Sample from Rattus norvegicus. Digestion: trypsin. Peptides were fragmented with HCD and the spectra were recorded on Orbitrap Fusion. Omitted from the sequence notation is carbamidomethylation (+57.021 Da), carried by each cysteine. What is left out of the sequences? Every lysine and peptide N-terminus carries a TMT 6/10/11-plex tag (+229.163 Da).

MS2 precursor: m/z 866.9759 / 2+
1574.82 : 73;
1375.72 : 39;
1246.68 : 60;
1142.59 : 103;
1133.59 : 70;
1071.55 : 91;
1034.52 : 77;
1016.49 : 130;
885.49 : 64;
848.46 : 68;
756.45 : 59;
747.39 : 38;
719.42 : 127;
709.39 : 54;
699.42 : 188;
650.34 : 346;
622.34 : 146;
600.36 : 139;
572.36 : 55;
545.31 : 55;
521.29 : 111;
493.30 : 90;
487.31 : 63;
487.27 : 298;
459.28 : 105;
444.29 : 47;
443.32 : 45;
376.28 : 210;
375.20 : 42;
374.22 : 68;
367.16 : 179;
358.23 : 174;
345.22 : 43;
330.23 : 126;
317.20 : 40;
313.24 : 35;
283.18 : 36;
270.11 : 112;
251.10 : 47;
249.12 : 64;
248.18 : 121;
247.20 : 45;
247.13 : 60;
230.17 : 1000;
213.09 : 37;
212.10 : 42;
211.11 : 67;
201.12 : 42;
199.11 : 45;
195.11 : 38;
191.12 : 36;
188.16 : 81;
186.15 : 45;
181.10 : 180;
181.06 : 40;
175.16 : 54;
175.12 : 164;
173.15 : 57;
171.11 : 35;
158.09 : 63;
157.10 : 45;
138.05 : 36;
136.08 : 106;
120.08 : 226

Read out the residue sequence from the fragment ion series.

The precursor at m/z 866.9759 with charge 2+ has a neutral mass of 1731.937 Da.

Reading the y ions from the C-terminus, with water plus a proton (19.018) as the start:
y1 175.12: +156.10 = R
y3 345.22: +170.10 = a mass that would fit A + V, or G + L/I
y4 444.29: +99.07 = V
y 719.42: +275.13 = a mass that would fit F + Q
y 848.46: +129.04 = E
y 1034.52: +186.06 = a mass that would fit W, or A + D, or E + G
y 1133.59: +99.07 = V
y 1246.68: +113.09 = L/I
y 1375.72: +129.04 = E
From: last y ion; to: whole peptide (MH+); difference: 357.22 = Q with the terminal +229.16

Reading the b ions from the N-terminus, with a proton (1.007) as the start:
b1 358.23: +357.22 = Q with the terminal +229.16
b2 487.27: +129.04 = E
b3 600.36: +113.09 = L/I
b4 699.42: +99.06 = V
b5 756.45: +57.03 = G
b6 885.49: +129.04 = E
b 1071.55: +186.06 = a mass that would fit W, or A + D, or E + G
b 1142.59: +71.04 = A

Between the cleavages of b 1071.55 and y 719.42, by the precursor mass: 57.02 = G
Between the cleavages of b 1142.59 and y 444.29, by the precursor mass: 147.07 = F

Result: QELVGEEGAFV{170.10}R, incomplete where a mass is shown. Read L as L or I.

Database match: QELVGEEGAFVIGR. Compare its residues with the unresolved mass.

Gap 170.10 -> IG (170.106)
Total: 1731.936 Da calculated, 1731.937 Da from the precursor.

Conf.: firm
Marked peaks: 120.08 -> imm. F, 158.09 -> y1-NH3, 175.12 -> y1, 230.17 -> whole tag, 330.23 -> a1, 345.22 -> y3, 358.23 -> b1, 375.20 -> int GAFV, 444.29 -> y4, 459.28 -> a2, 487.27 -> b2, 572.36 -> a3, 600.36 -> b3, 699.42 -> b4, 719.42 -> y7, 756.45 -> b5, 848.46 -> y8, 885.49 -> b6, 1034.52 -> y10, 1071.55 -> b8, 1133.59 -> y11, 1142.59 -> b9, 1246.68 -> y12, 1375.72 -> y13